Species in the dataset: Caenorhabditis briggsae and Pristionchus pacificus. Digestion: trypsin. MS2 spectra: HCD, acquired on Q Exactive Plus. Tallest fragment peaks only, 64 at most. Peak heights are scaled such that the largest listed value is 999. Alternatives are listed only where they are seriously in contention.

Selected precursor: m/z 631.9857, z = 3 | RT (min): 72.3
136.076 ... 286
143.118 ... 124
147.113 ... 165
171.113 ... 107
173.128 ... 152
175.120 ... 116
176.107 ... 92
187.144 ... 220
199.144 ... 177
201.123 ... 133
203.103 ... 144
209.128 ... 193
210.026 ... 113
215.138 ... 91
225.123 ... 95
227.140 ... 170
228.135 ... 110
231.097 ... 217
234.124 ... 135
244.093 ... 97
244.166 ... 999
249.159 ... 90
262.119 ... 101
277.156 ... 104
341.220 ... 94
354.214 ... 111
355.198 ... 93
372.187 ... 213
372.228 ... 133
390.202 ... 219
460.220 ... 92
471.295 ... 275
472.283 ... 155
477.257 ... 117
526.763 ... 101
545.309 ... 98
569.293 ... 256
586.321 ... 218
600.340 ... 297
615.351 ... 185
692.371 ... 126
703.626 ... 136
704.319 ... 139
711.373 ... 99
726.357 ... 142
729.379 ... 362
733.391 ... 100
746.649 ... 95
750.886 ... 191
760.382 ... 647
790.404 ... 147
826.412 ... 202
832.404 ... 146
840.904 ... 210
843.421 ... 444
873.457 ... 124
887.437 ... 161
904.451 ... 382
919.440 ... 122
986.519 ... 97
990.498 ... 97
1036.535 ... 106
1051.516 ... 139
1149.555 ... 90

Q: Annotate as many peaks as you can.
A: y1 +K at 147.113, y2 +P at 244.166, y3 +Q at 372.228, y4 +V at 471.295, y5 +E at 600.340, y6 +E at 729.379, y7 +N at 843.421, y8 +F at 990.498, b4 at 472.283, b5 +N at 586.321, b6 +F at 733.391, b7 +G at 790.404, b8 +N at 904.451, b9 +F at 1051.516, y2-NH3 at 227.140, y3-H2O at 354.214, y3-NH3 at 355.198, y6-H2O at 711.373, b5-NH3 at 569.293, b8-NH3 at 887.437, int(TE-CO) at 203.103, int(LN) at 228.135, int(TE) at 231.097, int(NF-CO) at 234.124, int(NE) at 244.093, int(NF) at 262.119

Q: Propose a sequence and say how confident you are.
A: {"KTELNFGNFNEEVQPK": 0.99}

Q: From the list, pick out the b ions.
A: b4, b5, b6, b7, b8 and b9.